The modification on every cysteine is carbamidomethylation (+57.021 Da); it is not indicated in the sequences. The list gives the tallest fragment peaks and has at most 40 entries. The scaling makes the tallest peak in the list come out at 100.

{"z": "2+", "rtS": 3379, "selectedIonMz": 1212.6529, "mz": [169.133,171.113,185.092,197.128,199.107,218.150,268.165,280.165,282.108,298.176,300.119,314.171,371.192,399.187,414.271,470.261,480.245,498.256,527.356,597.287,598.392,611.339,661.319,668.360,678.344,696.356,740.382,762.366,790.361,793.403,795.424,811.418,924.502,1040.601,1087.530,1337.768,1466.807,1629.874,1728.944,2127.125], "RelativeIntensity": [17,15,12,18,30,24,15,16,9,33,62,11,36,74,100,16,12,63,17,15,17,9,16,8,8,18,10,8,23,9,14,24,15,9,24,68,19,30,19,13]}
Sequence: TPVPSDVVYEPSIAELEALPVAK, probability 0.99
Elemental formula: C111H178N24O36
Calculated mass: 2423.2836 Da
Precursor mass error: +3.2 ppm
Matched intensity: 84%
Species: Roseburia intestinalis
Observed mass: 2423.291 Da
Stretches of unproven order: T1-P2, P4-D6, P11-I13, A14-E17, P20-V21, A22-K23
Annotation:
ion	m/z
internal PV-28	169.133
a2	171.113
internal PS	185.092
internal PV	197.128
b2	199.107
y2	218.150
internal PVA	268.165
b3-18	280.165
internal PSD-18	282.108
b3	298.176
internal PSD	300.119
internal DVV	314.171
internal VPSD	399.187
y4	414.271
internal PSDVV	498.256
y5	527.356
b6	597.287
y6	598.392
internal PSIAEL	611.339
internal PSDVVY	661.319
a7	668.360
b7-18	678.344
b7	696.356
b8	795.424
y10	1040.601
b10	1087.530
y13	1337.768
y14	1466.807
y15	1629.874
y16	1728.944
y20	2127.125

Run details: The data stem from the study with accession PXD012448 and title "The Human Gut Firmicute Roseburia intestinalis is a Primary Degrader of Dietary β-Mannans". Derived from Roseburia intestinalis L1-82. Sample conditions: strain: L1-82; genome: PRJNA30005; medium: YCFA with 0.5% acetylated galactoglucomannan; time: mid-exponential phase. The proteins had been digested by trypsin. The fragmentation method was HCD, and the measurements were made on Q Exactive.